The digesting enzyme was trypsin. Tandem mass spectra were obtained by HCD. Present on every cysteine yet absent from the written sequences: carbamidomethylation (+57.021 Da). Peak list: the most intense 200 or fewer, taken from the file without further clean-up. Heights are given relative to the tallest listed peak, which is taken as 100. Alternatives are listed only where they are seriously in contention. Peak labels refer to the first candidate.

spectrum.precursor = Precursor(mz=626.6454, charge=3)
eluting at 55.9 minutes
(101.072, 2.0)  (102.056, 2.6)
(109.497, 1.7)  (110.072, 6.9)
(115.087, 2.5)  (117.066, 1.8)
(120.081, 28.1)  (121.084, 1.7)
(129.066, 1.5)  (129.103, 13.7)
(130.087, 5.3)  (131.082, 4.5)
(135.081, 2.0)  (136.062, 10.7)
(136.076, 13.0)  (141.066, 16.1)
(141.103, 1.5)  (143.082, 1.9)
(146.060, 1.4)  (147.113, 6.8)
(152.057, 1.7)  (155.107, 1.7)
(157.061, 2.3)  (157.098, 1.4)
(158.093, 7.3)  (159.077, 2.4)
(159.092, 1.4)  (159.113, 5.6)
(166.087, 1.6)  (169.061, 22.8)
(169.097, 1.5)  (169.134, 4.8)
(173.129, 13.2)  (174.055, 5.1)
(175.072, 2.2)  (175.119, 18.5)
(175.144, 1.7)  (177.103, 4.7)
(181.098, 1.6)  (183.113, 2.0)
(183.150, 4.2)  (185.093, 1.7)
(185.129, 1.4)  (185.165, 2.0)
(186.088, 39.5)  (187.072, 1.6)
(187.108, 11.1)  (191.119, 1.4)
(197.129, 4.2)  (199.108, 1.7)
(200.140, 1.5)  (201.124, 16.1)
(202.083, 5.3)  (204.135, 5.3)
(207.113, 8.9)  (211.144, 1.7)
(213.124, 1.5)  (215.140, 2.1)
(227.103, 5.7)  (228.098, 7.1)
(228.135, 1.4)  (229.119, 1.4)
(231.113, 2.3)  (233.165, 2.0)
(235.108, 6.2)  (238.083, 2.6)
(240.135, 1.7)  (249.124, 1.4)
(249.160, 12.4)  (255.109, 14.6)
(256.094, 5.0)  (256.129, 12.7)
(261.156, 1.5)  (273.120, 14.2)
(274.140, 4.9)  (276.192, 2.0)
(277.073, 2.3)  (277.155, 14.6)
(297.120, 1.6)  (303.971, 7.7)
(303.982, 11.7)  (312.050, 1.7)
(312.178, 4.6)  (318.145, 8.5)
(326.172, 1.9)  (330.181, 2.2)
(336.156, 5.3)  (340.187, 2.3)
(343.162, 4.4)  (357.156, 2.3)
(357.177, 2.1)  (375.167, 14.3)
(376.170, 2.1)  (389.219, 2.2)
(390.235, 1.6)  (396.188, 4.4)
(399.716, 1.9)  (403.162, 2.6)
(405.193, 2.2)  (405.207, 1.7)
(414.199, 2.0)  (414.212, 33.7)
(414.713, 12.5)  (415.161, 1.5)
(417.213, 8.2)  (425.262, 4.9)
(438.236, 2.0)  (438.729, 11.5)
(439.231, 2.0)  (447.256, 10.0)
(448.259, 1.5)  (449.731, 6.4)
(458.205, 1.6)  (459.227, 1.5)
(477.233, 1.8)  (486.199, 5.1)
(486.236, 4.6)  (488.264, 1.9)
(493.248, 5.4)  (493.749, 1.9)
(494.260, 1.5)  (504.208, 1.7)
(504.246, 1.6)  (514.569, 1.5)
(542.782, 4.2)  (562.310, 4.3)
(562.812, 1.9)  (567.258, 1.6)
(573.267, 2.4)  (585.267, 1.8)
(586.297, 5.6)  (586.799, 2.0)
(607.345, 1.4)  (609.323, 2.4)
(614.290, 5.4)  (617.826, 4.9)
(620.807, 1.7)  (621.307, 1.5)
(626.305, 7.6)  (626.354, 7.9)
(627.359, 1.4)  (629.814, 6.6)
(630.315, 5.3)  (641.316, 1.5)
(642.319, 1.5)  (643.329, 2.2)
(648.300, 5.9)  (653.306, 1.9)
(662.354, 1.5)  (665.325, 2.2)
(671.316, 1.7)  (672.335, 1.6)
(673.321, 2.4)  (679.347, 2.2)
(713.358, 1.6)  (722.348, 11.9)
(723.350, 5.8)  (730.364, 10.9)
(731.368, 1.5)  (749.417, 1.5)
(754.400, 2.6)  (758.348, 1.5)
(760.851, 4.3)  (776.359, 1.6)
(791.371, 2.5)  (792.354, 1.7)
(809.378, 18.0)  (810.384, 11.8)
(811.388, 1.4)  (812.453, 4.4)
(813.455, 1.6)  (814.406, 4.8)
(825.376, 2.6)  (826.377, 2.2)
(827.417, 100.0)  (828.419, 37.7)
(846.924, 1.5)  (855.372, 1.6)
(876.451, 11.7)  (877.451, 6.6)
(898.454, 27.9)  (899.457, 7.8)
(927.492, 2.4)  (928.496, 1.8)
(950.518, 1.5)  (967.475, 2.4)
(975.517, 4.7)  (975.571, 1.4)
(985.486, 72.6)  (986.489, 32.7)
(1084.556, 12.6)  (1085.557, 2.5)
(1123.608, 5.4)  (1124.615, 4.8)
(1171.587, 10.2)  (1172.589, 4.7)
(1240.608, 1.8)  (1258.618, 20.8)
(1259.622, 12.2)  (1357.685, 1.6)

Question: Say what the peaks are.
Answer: 175.119 is y_1, 312.178 is y_2, 425.262 is y_3, 643.329 is y_4, 730.364 is y_5, 827.417 is y_6, 414.212 is y_6^2+, 898.454 is y_7, 449.731 is y_7^2+, 985.486 is y_8, 493.248 is y_8^2+, 1084.556 is y_9, 542.782 is y_9^2+, 1171.587 is y_10, 586.297 is y_10^2+, 1258.618 is y_11, 629.814 is y_11^2+, 1357.685 is y_12, 679.347 is y_12^2+, 846.924 is y_15^2+, 186.088 is b_2, 273.120 is b_3, 405.207 is y_6-H2O^2+, 967.475 is y_8-H2O, 1240.608 is y_11-H2O, 620.807 is y_11-H2O^2+, 169.061 is b_2-NH3, 255.109 is b_3-H2O, 256.094 is b_3-NH3, 403.162 is b_4-NH3, 504.208 is b_5-NH3, 776.359 is b_8-H2O, 158.093 is a_2, 131.082 is internal SA-CO, 141.066 is internal SA-H2O, 141.103 is internal AP-CO, 157.061 is internal SS-H2O, 157.098 is internal PS-CO, 159.077 is internal SA, 159.113 is internal VS-CO, 169.097 is internal AP, 173.129 is internal TV-CO, 175.072 is internal SS, 183.113 is internal TV-H2O, 185.093 is internal PS, 187.108 is internal VS, 201.124 is internal TV, 202.083 is internal NS, 207.113 is internal SF-CO, 231.113 is internal FT-H2O, 235.108 is internal SF, 249.124 is internal FT, 256.129 is internal SAP, 274.140 is internal VSS, 318.145 is internal SFT-H2O, 336.156 is internal SFT, 343.162 is internal SAPS, 653.306 is internal PSW(diox)LH, 110.072 is imm. H, 120.081 is imm. F, 159.092 is imm. W, 121.084 is imm. F isotope, 414.713 is y_6^2+ isotope, 493.749 is y_8^2+ isotope, 586.799 is y_10^2+ isotope, 621.307 is y_11-H2O^2+ isotope, 630.315 is y_11^2+ isotope, 731.368 is y_5 isotope, 828.419 is y_6 isotope, 899.457 is y_7 isotope, 986.489 is y_8 isotope, 1085.557 is y_9 isotope, 1172.589 is y_10 isotope, 1259.622 is y_11 isotope

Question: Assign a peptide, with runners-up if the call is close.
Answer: ANSFTVSSVSAPSW(diox)LHR
Estimated confidence: 90%
Runners-up: none

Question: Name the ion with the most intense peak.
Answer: m/z 827.417 is labelled y_6, which refers to the last 6 residues (PSWLHR), charge 1+.